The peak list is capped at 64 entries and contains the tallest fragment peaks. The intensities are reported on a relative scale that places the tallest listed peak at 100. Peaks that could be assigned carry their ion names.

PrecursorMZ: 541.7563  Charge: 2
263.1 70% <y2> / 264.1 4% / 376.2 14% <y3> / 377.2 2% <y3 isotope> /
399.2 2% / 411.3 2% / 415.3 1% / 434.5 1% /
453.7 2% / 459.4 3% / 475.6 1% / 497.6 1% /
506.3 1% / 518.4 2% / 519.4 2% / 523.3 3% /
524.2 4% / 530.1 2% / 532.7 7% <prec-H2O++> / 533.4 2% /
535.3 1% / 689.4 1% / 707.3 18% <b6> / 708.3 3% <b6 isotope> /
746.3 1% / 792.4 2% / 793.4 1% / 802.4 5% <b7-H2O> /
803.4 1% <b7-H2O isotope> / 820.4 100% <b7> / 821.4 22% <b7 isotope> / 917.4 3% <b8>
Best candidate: IDGEEYIPF (99%)
Mass error: +1.2 ppm; Bond coverage: 3 of 8; From protein: Glutathione peroxidase 3 (GPX3, P22352); Species: Homo sapiens; Neutral mass: 1081.498 Da; Stretches of unproven order: I1-Y6

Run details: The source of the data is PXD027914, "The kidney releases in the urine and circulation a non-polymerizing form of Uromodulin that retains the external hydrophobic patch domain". Sampled organism(s): Homo sapiens. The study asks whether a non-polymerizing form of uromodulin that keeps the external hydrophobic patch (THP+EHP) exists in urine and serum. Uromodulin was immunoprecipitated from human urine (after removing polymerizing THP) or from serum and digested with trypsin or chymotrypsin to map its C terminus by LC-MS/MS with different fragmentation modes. The sample: method: Orbitrap Fusion Lumos, chymotrypsin digest, CID. The sample was digested using chymotrypsin. Fragmentation used: CID. The fragment scans are low resolution (about ±0.5 m/z).